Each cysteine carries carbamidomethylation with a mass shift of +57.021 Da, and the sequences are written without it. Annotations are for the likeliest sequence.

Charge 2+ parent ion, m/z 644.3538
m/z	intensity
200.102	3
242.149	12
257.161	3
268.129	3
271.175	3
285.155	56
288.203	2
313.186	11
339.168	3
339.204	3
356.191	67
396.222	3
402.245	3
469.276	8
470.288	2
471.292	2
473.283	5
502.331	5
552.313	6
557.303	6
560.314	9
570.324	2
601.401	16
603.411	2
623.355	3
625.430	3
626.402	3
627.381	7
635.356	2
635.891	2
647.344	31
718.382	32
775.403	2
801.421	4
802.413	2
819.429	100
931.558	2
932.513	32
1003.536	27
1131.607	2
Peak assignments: 288.203 y2 +LR; 402.245 y3 +N; 473.283 y4 +A; 560.314 y5 +S; 647.344 y6 +S; 718.382 y7 +A; 819.429 y8 +T; 932.513 y9 +I; 1131.607 y11 +QA; 285.155 b2 +[+43.0058]-LQ; 356.191 b3 +A; 469.276 b4 +I; 570.324 b5 +T; 271.175 y2-NH3; 801.421 y8-H2O; 557.303 y11-H2O++; 268.129 b2-NH3; 339.168 b3-NH3; 552.313 b5-H2O; 623.355 b6-H2O; 257.161 a2; 200.102 QA internal; 313.186 QAI internal
Peptide: [+43.0058]-LQAITASSANLR
Confidence: 99%
Intensity explained: 80%; From protein: Lysine-specific demethylase 2A (KDM2A, Q9Y2K7); Location: 819-830; Order taken from the database: L11-R12

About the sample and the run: Sample from Homo sapiens. Sample conditions: strain: BT-474; material: cultured breast cancer cells; extract: full proteome, hydrophilic strong anion exchange fractionation; fraction: 1. Cleavage enzyme: trypsin. Fragmentation = HCD.